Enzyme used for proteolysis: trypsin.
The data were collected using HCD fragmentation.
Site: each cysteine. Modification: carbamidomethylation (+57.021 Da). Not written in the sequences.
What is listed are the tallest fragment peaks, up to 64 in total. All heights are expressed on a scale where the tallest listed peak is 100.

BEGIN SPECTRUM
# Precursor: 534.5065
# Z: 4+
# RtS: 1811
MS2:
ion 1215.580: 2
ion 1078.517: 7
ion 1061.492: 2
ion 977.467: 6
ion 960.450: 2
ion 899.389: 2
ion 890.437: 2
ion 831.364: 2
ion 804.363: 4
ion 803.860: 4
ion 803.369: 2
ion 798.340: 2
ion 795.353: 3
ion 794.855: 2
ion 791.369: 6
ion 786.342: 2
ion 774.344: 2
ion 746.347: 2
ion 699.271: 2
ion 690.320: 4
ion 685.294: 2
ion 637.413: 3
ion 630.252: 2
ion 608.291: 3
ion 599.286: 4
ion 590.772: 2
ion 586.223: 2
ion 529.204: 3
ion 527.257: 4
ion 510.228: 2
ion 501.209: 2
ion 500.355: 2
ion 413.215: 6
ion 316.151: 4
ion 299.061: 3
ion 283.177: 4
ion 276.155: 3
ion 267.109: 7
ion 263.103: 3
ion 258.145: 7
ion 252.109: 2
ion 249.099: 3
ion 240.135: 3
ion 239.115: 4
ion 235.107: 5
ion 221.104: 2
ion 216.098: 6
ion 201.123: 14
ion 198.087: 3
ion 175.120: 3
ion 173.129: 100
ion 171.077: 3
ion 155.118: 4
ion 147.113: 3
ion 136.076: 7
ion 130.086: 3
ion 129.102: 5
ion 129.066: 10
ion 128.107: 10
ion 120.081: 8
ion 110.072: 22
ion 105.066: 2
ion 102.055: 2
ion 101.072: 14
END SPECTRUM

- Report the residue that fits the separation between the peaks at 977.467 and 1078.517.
  Delta = 101.050; match: threonine (T) (residue mass 101.048).

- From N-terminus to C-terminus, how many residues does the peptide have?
  Residue count: 19.

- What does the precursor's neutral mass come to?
  In daltons, 2133.997, from (m/z − 1.00728) × 4.

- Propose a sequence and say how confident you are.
  SIGASIDFEHTSVTYNHEK - 0.99

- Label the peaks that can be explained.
  173.129: a2+, 110.072: immonium H, 201.123: b2+, 101.072: internal-GA-CO, 129.066: internal-GA, 120.081: immonium F, 136.076: immonium Y, 258.145: b3+, 267.109: internal-EH, 1078.517: y9+, 791.369: y6+, 413.215: y3+, 216.098: internal-GAS, 977.467: y8+, 129.102: y1-H2O+, 235.107: internal-DF-CO, 527.257: y4+, 804.363: y13++ M+1, 239.115: internal-HT, 316.151: internal-SID, 599.286: y10-H2O++, 690.320: y5+, 803.860: y13++, 529.204: internal-DFEH, 147.113: y1+, 608.291: y10++, 198.087: internal-GAS-H2O, 795.353: y13-NH3++, 276.155: y2+, 240.135: b3-H2O+, 130.086: y1-NH3+, 263.103: internal-DF, 249.099: internal-EH-H2O, 890.437: y7+, 1061.492: y9-NH3+, 252.109: internal-NH, 794.855: y13-H2O++, 102.055: immonium E, 746.347: y12++, 774.344: y6-NH3+, 221.104: internal-HT-H2O, 1215.580: y10+, 960.450: y8-NH3+, 510.228: y4-NH3+

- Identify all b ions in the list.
  b2 and b3.